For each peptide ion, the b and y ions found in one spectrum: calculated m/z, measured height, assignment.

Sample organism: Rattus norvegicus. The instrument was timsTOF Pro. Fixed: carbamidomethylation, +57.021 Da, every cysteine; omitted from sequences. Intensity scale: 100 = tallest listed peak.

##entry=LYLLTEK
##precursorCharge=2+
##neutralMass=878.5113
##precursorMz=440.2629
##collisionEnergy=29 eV
m/z INTENSITY annotation
277.155 23 b2
377.203 72 y3
390.239 14 b3
490.287 53 y4
603.371 100 y5
604.370 49 b5
766.435 54 y6

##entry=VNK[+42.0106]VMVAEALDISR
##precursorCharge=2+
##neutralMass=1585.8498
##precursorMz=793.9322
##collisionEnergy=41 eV
m/z INTENSITY annotation
262.151 17 y2
375.235 18 y3
384.224 100 b3
483.293 23 b4
490.262 31 y4
603.346 90 y5
614.333 56 b5
674.383 45 y6
713.401 30 b6
784.439 3 b7
803.426 45 y7
874.463 56 y8
913.481 7 b8
973.531 48 y9
984.518 9 b9
1097.602 16 b10
1104.572 39 y10
1203.640 36 y11
1212.629 16 b11
1325.713 21 b12
1373.746 15 y12

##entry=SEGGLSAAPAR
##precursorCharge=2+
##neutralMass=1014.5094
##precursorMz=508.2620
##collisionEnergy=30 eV
m/z INTENSITY annotation
331.125 19 b4
343.209 4 y3
414.246 18 y4
444.209 41 b5
485.283 29 y5
531.241 22 b6
572.315 100 y6
685.399 60 y7
742.421 28 y8
799.442 89 y9
928.485 8 y10

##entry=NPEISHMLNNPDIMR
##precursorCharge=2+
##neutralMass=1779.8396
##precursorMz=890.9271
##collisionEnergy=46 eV
m/z INTENSITY annotation
212.103 56 b2
341.146 69 b3
419.243 69 y3
454.230 83 b4
541.262 27 b5
631.323 8 y5
678.321 23 b6
745.366 53 y6
809.361 57 b7
859.409 58 y7
922.445 20 b8
972.493 100 y8
1036.488 10 b9
1103.534 86 y9
1150.531 10 b10
1240.593 58 y10
1327.625 53 y11
1440.709 13 y12

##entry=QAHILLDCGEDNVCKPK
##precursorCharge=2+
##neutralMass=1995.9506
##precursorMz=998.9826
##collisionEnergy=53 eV
m/z INTENSITY annotation
337.162 79 b3
450.246 75 b4
532.291 59 y4
563.330 100 b5
676.414 58 b6
745.403 40 y6
791.441 96 b7
1008.493 50 b9
1046.494 18 y9
1206.524 35 y10
1252.563 30 b11
1321.551 25 y11
1547.719 35 y13
1660.803 20 y14

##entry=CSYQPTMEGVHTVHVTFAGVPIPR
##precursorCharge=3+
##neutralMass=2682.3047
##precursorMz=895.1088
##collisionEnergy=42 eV
m/z INTENSITY annotation
248.070 67 b2
272.172 46 y2
411.133 55 b3
482.309 29 y4
539.192 86 b4
581.377 32 y5
597.343 74 y11^2+
638.398 59 y6
709.436 33 y7
737.292 29 b6
814.353 37 b14^2+
815.465 25 y15^2+
843.976 37 y16^2+
856.504 43 y8
863.887 74 b15^2+
868.333 31 b7
908.497 55 y17^2+
914.411 40 b16^2+
957.552 6 y9
974.017 64 y18^2+
997.375 46 b8
1023.464 54 b18^2+
1024.541 25 y19^2+
1056.620 35 y10
1073.067 100 y20^2+
1137.097 37 y21^2+
1218.628 51 y22^2+
1262.144 39 y23^2+